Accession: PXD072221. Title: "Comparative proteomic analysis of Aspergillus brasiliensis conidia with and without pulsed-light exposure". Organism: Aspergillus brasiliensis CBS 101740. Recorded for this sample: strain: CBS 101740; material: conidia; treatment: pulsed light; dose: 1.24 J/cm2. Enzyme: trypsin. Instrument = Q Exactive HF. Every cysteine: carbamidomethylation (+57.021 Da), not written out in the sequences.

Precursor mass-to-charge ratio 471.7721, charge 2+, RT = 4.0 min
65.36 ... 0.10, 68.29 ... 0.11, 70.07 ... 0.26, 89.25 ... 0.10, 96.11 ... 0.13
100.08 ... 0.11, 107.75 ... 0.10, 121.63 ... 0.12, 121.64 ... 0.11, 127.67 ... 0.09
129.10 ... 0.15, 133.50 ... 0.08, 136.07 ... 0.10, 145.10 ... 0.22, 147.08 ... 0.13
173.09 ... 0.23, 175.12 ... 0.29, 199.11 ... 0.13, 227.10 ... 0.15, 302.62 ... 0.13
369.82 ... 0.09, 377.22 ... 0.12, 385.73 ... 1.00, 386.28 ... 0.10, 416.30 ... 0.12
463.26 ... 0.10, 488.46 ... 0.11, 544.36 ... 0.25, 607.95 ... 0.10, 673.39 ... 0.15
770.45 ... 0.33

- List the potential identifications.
  ATPEQIKR
Certainty: 99%
Close rivals: none found

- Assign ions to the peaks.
  - 175.12: y1
- 416.30: y3
- 544.36: y4
- 673.39: y5
- 770.45: y6
- 385.73: y6++
- 173.09: b2
- 377.22: y6-NH3++
- 145.10: a2
- 463.26: prec-NH3++
- 199.11: internal TP
- 227.10: internal PE
- 70.07: imm(P)